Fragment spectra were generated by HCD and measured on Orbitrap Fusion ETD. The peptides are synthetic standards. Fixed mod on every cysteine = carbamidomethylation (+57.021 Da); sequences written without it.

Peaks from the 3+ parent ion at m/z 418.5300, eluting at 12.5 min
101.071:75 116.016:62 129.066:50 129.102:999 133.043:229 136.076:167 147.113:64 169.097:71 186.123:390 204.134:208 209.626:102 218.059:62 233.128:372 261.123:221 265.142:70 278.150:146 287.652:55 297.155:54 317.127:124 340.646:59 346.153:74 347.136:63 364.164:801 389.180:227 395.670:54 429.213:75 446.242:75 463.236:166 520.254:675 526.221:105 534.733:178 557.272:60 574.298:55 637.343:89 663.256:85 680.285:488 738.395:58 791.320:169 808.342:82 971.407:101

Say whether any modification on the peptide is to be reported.
No, there is none to report.

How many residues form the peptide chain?
11 residues in total.

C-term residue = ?
That is lysine (K).

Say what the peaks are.
m/z 147.113: y1+
m/z 204.134: y2+
m/z 364.164: y3+
m/z 463.236: y4+
m/z 520.254: y5+
m/z 680.285: y6+
m/z 340.646: y6++
m/z 808.342: y7+
m/z 971.407: y8+
m/z 534.733: y9++
m/z 186.123: b2+
m/z 446.242: b4+
m/z 574.298: b5+
m/z 287.652: b5++
m/z 129.102: y1-H2O+
m/z 346.153: y3-H2O+
m/z 347.136: y3-NH3+
m/z 663.256: y6-NH3+
m/z 526.221: y9-NH3++
m/z 169.097: b2-NH3+
m/z 429.213: b4-NH3+
m/z 557.272: b5-NH3+
m/z 218.059: internal-CG
m/z 233.128: internal-PY-CO
m/z 261.123: internal-PY
m/z 317.127: internal-CGV
m/z 389.180: internal-PYQ
m/z 101.071: Q immonium
m/z 133.043: C(cam) immonium
m/z 136.076: Y immonium

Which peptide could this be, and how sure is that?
{"GKPYQCGVCGK": 0.99}

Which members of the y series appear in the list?
y1, y2, y3, y4, y5, y6, y7, y8 and y9.

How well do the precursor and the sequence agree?
That is an error of -0.9 ppm, since the calculated m/z is 418.5304.

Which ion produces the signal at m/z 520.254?
At m/z 520.254 the ion is y5+, which denotes the last 5 residues (GVCGK), charge 1+.